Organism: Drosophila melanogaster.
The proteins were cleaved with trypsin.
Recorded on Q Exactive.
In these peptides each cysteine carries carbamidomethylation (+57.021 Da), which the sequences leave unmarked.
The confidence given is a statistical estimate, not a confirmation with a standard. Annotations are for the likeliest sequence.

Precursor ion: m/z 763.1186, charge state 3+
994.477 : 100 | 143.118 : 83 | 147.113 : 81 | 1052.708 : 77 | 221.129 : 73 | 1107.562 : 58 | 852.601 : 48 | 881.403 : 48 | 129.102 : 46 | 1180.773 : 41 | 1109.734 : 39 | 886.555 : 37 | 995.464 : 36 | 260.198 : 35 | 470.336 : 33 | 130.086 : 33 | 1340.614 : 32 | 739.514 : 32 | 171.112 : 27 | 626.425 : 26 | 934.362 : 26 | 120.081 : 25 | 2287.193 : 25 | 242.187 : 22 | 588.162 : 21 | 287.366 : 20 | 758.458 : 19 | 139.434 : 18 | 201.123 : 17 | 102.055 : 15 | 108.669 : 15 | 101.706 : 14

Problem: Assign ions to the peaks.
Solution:
* 147.113 = y1
* 260.198 = y2
* 470.336 = y4
* 626.425 = y5
* 739.514 = y6
* 852.601 = y7
* 1052.708 = y9
* 1109.734 = y10
* 1180.773 = y11
* 886.555 = y16++
* 171.112 = b2
* 881.403 = b8
* 994.477 = b9
* 1107.562 = b10
* 129.102 = y1-H2O
* 130.086 = y1-NH3
* 242.187 = y2-H2O
* 143.118 = a2
* 201.123 = internal SL
* 102.055 = immonium E

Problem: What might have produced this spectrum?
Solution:
- GLEDTHDLLLAGSLLLRPIIK [99%]

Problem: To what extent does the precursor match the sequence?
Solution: Using the theoretical m/z of 763.1176, one obtains an error of +1.2 ppm.

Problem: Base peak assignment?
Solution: The identity of the m/z 994.477 peak is b9: the first 9 residues (GLEDTHDLL), charge 1+.